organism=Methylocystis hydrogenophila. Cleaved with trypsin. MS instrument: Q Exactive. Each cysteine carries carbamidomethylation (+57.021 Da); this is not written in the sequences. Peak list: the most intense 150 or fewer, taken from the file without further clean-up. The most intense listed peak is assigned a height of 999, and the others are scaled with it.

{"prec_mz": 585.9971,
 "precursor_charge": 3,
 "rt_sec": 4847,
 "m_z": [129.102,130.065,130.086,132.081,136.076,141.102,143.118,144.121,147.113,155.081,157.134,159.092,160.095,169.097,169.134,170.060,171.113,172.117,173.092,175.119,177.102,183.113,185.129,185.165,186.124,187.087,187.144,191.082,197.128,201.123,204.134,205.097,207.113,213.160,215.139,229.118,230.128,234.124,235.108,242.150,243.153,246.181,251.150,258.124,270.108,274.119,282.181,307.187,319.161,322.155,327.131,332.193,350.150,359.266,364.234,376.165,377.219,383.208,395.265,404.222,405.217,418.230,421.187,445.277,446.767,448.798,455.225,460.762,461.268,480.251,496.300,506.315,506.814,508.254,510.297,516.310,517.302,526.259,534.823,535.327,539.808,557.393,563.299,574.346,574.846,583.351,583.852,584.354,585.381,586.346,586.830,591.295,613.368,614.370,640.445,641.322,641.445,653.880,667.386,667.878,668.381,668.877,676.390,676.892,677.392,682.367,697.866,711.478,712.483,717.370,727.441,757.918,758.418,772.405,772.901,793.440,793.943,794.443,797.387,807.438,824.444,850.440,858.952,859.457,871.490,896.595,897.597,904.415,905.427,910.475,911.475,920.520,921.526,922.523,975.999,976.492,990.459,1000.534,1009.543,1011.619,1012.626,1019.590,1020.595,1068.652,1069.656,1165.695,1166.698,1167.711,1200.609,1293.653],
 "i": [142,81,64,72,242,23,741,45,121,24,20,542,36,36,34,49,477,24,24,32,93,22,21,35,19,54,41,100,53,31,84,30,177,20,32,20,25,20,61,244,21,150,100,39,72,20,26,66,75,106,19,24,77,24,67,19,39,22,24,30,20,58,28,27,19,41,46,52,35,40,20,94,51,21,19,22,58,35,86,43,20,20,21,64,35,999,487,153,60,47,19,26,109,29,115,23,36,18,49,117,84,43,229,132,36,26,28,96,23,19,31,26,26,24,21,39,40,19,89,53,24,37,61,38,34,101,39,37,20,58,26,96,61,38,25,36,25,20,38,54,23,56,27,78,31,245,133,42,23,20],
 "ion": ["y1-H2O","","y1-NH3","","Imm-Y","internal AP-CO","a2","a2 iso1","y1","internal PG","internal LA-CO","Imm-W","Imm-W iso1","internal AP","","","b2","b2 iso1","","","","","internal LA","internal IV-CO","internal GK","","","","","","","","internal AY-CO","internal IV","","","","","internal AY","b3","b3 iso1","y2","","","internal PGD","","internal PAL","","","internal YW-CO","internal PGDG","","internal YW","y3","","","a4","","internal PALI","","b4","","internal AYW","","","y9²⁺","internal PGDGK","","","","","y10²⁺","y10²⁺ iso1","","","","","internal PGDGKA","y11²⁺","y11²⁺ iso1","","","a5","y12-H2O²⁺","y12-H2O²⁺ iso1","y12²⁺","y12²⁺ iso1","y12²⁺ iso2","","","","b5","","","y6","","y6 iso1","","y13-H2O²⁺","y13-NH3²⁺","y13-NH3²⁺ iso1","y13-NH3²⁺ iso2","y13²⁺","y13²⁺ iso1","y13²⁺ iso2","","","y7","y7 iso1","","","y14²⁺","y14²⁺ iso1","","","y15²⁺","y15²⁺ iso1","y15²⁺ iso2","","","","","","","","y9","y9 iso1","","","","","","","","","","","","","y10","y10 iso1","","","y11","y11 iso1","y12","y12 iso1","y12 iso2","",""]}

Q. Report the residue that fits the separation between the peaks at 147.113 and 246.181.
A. Between the peaks lies a gap of 99.068, matching valine (V), for which the residue mass is 99.068.

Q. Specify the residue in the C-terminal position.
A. K (lysine).

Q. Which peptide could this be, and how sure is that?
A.
1. GLAYWPGDGKAPALIVK (secure, 99%)

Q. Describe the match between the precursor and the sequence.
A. m/z (calc) = 585.9979; error = -1.4 ppm.

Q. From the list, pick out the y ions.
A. y1, y2, y3, y6, y7, y9, y10, y11, y12, y13, y14 and y15.

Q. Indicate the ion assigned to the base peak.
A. Identity of m/z 583.351: y12²⁺ - the last 12 residues (PGDGKAPALIVK), charge 2+.

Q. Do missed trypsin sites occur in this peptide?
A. Yes; the enzyme missed 1, after K10.